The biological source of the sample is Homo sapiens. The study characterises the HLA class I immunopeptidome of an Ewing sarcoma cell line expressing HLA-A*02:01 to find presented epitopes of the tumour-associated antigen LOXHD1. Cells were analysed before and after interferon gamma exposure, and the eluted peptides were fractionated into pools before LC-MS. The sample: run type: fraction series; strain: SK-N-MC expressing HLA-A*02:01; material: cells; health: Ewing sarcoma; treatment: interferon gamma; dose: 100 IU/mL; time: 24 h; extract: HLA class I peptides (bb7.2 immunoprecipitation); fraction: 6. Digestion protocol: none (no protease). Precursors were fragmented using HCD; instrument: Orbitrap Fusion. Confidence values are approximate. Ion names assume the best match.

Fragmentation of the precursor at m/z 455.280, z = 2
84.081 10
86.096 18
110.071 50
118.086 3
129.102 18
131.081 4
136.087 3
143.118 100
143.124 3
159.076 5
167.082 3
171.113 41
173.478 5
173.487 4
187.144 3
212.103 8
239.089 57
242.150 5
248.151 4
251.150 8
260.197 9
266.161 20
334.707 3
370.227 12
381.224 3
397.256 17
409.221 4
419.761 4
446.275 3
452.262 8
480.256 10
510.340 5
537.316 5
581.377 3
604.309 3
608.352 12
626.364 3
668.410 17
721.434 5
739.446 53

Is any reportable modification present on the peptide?
No, nothing to report.

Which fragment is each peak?
y2 +KL 260.197, y3 +H 397.256, y4 +L 510.340, y5 +A 581.377, y6 +S 668.410, y6^2 334.707, y7 +A 739.446, y7^2 370.227, y8^2 +V 419.761, b2 +AV 171.113, b3 +A 242.150, y7-18 721.434, a2 143.118, precursor-18^2 446.275, internal AS-28 131.081, internal AS 159.076, internal LH 251.150, internal HK 266.161, internal SALH 409.221, K-17 immonium 84.081, L/I immonium 86.096, H immonium 110.071

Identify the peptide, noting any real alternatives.
  AVASALHKL, 0.99

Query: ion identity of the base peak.
For m/z 143.118, the assignment is a2: the first 2 residues (AV), charge 1+, minus CO.

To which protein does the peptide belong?
Centrosome-associated protein CEP250 (CEP250, Q9BV73), residues 1240 to 1248.

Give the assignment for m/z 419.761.
The signal at m/z 419.761 corresponds to y8^2, namely the last 8 residues (VASALHKL), charge 2+.

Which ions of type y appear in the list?
y2, y3, y4, y5, y6, y7 and y8.